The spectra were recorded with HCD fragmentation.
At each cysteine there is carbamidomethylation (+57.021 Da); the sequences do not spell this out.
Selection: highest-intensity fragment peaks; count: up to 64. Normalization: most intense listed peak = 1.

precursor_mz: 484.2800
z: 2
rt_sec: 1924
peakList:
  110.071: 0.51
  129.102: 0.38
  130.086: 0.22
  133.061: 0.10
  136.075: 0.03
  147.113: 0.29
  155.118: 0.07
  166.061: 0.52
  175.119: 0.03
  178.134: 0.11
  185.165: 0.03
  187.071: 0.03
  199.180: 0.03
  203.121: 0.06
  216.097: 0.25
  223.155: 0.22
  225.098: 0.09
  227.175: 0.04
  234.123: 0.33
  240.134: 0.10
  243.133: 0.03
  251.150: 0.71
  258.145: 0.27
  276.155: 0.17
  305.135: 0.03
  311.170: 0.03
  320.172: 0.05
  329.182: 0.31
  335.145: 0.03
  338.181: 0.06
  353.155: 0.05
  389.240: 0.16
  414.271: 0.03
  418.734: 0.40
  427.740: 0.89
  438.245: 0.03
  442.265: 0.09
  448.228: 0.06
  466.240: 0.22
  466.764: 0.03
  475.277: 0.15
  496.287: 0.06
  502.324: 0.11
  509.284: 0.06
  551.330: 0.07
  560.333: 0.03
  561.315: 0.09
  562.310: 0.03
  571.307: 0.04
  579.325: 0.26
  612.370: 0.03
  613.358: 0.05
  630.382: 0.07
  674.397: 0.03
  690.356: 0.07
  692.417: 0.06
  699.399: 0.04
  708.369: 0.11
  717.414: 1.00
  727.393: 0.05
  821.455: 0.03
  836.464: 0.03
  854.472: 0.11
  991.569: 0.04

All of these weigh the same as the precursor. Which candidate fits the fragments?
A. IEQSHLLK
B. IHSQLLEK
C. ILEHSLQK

Chosen: B (IHSQLLEK). Matched b and y ions stand at 6 for A, 13 for B and 5 for C.

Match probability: 99%
Fragment assignments: 147.113 y1 | 276.155 y2 | 389.240 y3 | 502.324 y4 | 630.382 y5 | 717.414 y6 | 854.472 y7 | 427.740 y7(2+) | 251.150 b2 | 338.181 b3 | 466.240 b4 | 579.325 b5 | 821.455 b7 | 129.102 y1-H2O | 130.086 y1-NH3 | 258.145 y2-H2O | 612.370 y5-H2O | 613.358 y5-NH3 | 699.399 y6-H2O | 836.464 y7-H2O | 418.734 y7-H2O(2+) | 320.172 b3-H2O | 448.228 b4-H2O | 561.315 b5-H2O | 674.397 b6-H2O | 223.155 a2 | 438.245 a4 | 551.330 a5 | 475.277 p-H2O(2+) | 199.180 LL-CO internal | 216.097 SQ internal | 225.098 HS internal | 227.175 LL internal | 243.133 LE internal | 311.170 SQL-H2O internal | 329.182 SQL internal | 335.145 HSQ-H2O internal | 353.155 HSQ internal | 442.265 SQLL internal | 110.071 Imm-H